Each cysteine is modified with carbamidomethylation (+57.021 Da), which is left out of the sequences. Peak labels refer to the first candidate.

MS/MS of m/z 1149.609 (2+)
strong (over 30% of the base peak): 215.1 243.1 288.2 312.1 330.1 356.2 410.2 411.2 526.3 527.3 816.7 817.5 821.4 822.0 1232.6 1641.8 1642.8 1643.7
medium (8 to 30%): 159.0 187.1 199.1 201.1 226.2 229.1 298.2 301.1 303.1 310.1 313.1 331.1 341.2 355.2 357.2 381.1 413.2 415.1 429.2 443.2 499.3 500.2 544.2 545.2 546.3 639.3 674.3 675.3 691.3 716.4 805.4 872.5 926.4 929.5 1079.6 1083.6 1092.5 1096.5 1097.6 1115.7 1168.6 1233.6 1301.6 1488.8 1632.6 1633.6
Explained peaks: 226.2 = y2 | 410.2 = y4 | 546.3 = y5 | 716.4 = y7 | 872.5 = y9 | 929.5 = y10 | 1115.7 = y11 | 1301.6 = y13 | 1641.8 = y16 | 821.4 = y16 2+ | 215.1 = b2 | 330.1 = b3 | 443.2 = b4 | 544.2 = b5 | 1097.6 = y11-H2O | 312.1 = b3-H2O | 526.3 = b5-H2O | 639.3 = b6-H2O | 187.1 = a2 | 415.1 = a4 | 159.0 = immonium W | 527.3 = b5-H2O isotope | 1642.8 = y16 isotope
Matches:
* DVDLTLPGWGEWGGVGLK[+8.0142]PSAK[+8.0142] | 99%
PTMs: a heavy SILAC label on K18 and a heavy SILAC label on K22; Molecular formula: C93[13C]12H160N22[15N]4O31; Calculated mass: 2297.2027 Da; Matched intensity: 47%; Measured neutral mass: 2297.203 Da; Order not fixed by the main ion series: D1-V2, P7-W9, G10-E11, G14-V15, G16-L17, P19-S20, A21-K22

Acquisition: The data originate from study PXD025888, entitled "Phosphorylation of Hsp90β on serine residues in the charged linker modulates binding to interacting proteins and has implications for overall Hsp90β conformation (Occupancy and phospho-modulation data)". Species of origin: Homo sapiens. What were the spectra measured on? Orbitrap Fusion. Fragments were measured at unit resolution, so match them within 0.5 m/z.